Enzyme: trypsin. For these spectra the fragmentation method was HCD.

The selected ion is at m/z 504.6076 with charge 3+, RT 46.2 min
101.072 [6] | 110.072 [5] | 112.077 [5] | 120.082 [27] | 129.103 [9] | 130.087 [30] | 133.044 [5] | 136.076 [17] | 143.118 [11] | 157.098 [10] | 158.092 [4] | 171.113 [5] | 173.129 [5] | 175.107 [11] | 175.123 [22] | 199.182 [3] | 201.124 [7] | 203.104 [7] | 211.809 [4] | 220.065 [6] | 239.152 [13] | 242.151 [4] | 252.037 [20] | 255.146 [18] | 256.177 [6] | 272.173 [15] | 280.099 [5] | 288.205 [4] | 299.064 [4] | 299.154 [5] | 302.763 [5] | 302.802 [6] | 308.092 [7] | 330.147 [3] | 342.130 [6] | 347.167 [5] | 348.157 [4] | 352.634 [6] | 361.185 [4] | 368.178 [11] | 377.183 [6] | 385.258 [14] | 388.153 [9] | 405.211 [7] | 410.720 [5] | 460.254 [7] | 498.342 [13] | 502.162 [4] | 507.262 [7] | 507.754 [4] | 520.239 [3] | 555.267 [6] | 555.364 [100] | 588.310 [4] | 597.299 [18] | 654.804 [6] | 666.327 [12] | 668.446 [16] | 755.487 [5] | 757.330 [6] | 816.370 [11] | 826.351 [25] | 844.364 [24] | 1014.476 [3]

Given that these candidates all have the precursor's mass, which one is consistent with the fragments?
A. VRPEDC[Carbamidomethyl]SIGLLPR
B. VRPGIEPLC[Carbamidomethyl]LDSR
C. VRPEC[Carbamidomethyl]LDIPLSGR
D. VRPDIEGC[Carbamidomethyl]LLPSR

It's A: VRPEDC[Carbamidomethyl]SIGLLPR. Looking at matched b and y ions, we get 12 for A, 2 for B, 1 for C and 1 for D.

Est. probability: 99%
Peak identities:
ion	m/z
imm. C(cam)	133.044
internal IG-28	143.118
y1-17	158.092
internal IG	171.113
internal SI-28	173.129
internal SI	201.124
b2-17	239.152
y2-17	255.146
b2	256.177
y2	272.173
b5^2+	299.154
internal PED	342.130
y3	385.258
y4	498.342
internal PEDC[Carbamidomethyl]	502.162
y9-17^2+	507.262
y5	555.364
b5	597.299
y6	668.446
y7	755.487
b6	757.330
a7	816.370
b7-18	826.351
b7	844.364
b9	1014.476